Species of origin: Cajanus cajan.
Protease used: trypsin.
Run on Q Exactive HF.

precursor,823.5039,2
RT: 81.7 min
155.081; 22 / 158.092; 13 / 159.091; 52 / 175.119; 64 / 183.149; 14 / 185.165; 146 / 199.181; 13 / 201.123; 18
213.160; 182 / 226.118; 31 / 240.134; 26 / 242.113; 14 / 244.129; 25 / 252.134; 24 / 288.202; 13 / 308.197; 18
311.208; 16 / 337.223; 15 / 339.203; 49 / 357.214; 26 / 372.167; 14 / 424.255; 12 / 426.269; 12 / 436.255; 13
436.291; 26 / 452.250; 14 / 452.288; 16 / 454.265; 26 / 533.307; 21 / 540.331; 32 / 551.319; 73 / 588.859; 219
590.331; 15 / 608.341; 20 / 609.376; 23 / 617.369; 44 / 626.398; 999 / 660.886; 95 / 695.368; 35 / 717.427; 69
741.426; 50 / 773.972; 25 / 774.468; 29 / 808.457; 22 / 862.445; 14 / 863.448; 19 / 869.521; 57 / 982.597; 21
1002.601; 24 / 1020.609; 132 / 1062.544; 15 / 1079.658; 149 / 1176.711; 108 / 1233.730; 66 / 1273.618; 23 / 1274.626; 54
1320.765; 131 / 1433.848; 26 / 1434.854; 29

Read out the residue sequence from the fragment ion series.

The precursor is at m/z 823.5039, its charge is 2+, and its neutral mass is 1644.993 Da.

From a start of water plus a proton (19.018), the y ions read from the C-terminal end:
y1 175.119: +156.101 = R
y2 288.202: +113.083 = L/I
y(n) 626.398: +338.196 = unidentified residues
y(n) 741.426: +115.028 = D
y(n) 869.521: +128.095 = K
y(n) 982.597: +113.076 = L/I
y(n) 1079.658: +97.061 = P
y(n) 1176.711: +97.053 = P
y(n) 1233.730: +57.019 = G
y(n) 1320.765: +87.035 = S
y(n) 1433.848: +113.083 = L/I
Last y ion to MH+: 212.15 = a gap consistent with L/I + V

b series (read from the N-terminus; start 1.007, a proton):
b2 213.160: +212.153 = a gap consistent with L/I + V
b(n) 1020.609: +807.449 = unidentified residues

Reading, N- to C-terminus: [212.153]LSGPPLKD[338.196]LR (unresolved stretches are given as masses). L is written for L/I.

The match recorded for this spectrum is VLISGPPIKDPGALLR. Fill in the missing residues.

The gap of 212.153 is VL, calculated 212.152.
The gap of 338.196 is PGAL, calculated 338.195.
Total: 1644.993 Da calculated, 1644.993 Da from the precursor.

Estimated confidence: 0.99
Ion assignments:
155.08 int GP
158.09 y1-17
175.12 y1
185.17 a2
201.12 int IS
213.16 b2
226.12 int PGA
242.11 int SGP
244.13 int KD
252.13 int GPP
288.20 y2
308.20 int PPI
339.20 int PGAL
357.21 int IKD
436.29 int PPIK
452.29 b5-18
454.27 int PIKD
540.33 y10^2+
551.32 int PPIKD
588.86 y11^2+
608.34 int PIKDPG
609.38 y6-17
617.37 y12^2+
626.40 y6
660.89 y13^2+
717.43 y14^2+
741.43 y7
773.97 y15^2+
774.47 y15^2+ M+1
869.52 y8
982.60 y9
1002.60 b10-18
1020.61 b10
1079.66 y10
1176.71 y11
1233.73 y12
1320.77 y13
1433.85 y14
1434.85 y14 M+1